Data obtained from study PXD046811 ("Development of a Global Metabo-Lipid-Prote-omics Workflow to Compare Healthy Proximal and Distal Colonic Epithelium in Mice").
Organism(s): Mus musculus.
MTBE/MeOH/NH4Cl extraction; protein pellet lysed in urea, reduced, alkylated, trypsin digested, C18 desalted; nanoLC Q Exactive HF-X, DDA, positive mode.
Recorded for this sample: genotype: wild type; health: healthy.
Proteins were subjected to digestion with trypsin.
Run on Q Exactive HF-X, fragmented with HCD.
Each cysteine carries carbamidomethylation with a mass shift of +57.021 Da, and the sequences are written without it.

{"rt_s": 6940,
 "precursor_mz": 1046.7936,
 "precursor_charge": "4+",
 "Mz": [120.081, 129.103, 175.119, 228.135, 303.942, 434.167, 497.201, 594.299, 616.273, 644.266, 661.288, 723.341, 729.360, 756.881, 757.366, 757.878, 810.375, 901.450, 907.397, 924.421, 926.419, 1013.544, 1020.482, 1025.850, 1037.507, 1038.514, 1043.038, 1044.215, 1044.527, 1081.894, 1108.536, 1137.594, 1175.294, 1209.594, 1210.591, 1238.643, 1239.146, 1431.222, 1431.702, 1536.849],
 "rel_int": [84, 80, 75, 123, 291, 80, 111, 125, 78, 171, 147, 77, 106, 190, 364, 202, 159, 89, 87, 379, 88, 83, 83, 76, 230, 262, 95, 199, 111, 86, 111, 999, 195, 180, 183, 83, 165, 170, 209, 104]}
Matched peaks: 120.081 immonium F | 175.119 y1 | 228.135 b2 | 434.167 internal-DGNF | 497.201 b5-NH3 | 644.266 b6-NH3 | 661.288 b6 | 757.366 b7-NH3 | 1013.544 y9 | 1038.514 b10-NH3 | 1137.594 y31+++ | 1175.294 y32+++ | 1238.643 y22++ | 1239.146 y22++ iso1 | 1536.849 y14
Candidates, best first: {"LNDGNFIPALGFGTYKPEEVNENKPLEAIHLALEAGFR": "weak"}
Precursor neutral mass: 4183.145 Da